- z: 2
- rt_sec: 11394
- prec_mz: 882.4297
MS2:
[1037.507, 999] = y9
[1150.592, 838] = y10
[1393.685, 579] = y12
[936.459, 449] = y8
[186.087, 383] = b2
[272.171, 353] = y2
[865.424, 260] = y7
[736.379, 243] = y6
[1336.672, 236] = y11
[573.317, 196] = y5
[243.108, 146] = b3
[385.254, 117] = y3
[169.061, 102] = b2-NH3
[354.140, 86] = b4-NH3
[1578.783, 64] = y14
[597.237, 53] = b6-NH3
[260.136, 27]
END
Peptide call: GQGQGWLTAEYGMLPR (99%)
PTMs: none
Formula: C78H118N22O23S
Theoretical neutral mass: 1762.8461 Da
Error: -0.7 ppm
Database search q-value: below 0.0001
Species: Pseudomonas putida

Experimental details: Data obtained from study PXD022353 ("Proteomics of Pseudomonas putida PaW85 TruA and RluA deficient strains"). Species of origin: Pseudomonas putida KT2440. Experimental condition: strain: PaW85 (KT2440 isogenic); material: whole cells; genotype: truA deletion; medium: M9 glucose + casamino acids; time: mid-log phase. Enzymatic digestion was performed using trypsin. Instrument used: LTQ Orbitrap XL.